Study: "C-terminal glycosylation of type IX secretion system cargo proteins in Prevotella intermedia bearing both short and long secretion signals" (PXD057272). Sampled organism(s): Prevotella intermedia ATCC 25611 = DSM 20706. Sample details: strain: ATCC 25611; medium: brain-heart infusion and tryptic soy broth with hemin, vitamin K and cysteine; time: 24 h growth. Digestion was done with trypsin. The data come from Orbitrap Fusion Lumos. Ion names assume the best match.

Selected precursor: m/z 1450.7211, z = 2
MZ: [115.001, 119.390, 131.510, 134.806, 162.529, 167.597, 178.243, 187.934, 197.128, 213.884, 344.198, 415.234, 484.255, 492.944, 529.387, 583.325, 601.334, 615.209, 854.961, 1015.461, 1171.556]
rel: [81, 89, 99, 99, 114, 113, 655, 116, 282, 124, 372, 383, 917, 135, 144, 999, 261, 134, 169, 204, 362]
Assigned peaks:
y9 1015.46
y11 1171.56
b2 197.13
b3 344.20
b4 415.23
b6 601.33
b5-H2O 484.26
b6-H2O 583.33
Possible sequences:
1) [Delta:H(2)C(2)]-VAFASVMLPFALNVQDGVHTNADGLC[Carbamidomethyl]K (weak, 40%)
Observed mass: 2899.428 Da